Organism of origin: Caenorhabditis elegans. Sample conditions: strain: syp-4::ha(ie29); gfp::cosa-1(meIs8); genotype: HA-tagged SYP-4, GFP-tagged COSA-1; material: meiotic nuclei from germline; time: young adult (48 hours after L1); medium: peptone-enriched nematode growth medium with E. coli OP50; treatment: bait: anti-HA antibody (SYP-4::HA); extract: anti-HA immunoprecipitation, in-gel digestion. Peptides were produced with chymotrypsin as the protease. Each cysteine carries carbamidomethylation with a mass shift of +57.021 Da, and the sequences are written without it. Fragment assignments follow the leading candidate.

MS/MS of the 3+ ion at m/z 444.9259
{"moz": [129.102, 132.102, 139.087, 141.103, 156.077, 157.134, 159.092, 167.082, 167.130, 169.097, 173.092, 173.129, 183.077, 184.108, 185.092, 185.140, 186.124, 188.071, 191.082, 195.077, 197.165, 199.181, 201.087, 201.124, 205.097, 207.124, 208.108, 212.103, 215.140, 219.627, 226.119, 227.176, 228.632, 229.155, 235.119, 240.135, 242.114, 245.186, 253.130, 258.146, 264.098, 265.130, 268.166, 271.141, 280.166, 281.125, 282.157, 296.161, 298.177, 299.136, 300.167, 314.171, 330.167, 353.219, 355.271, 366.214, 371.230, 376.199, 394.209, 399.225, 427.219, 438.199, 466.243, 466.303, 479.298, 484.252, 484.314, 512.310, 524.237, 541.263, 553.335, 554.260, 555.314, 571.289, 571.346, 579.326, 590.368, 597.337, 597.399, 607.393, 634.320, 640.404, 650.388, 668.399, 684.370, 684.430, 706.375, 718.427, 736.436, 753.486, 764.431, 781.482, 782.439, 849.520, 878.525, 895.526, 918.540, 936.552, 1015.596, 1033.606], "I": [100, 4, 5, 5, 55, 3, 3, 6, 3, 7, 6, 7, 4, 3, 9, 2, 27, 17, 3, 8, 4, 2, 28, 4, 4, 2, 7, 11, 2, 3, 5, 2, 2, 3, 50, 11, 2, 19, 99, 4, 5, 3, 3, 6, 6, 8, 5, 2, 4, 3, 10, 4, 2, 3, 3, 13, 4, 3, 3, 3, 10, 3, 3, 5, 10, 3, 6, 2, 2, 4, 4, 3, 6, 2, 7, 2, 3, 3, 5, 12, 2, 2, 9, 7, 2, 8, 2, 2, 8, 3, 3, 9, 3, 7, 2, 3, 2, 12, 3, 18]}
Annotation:
m/z 156.077: y1
m/z 169.097: b2-17
m/z 186.124: b2
m/z 235.119: y2-18
m/z 253.130: y2
m/z 280.166: int PSL-18
m/z 281.125: int NPS-18
m/z 282.157: b3-18
m/z 298.177: int PSL
m/z 299.136: int NPS
m/z 300.167: b3
m/z 330.167: int SLE
m/z 353.219: int LEK-18
m/z 355.271: int KLL
m/z 366.214: y3
m/z 371.230: int LEK
m/z 427.219: int PSLE
m/z 466.243: b5-18
m/z 479.298: y4
m/z 484.252: b5
m/z 484.314: int LEKL
m/z 555.314: int PSLEK
m/z 579.326: b6-18
m/z 590.368: y5-17
m/z 597.337: b6
m/z 607.393: y5
m/z 668.399: int PSLEKL
m/z 718.427: y6-18
m/z 736.436: y6
m/z 849.520: y7
m/z 918.540: y8-18
m/z 936.552: y8
m/z 1015.596: y9-18
m/z 1033.606: y9
Assignment: GKNPSLEKLLPH
Assignment confidence: 0.99
Chemical formula: C60H101N17O17
Monoisotopic mass: 1331.7561 Da
Precursor error: -0.2 ppm
Explained intensity: 50%
Bond coverage: 10 of 11
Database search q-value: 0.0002
Measured neutral mass: 1331.756 Da
Peptide ends: one end was not made by the enzyme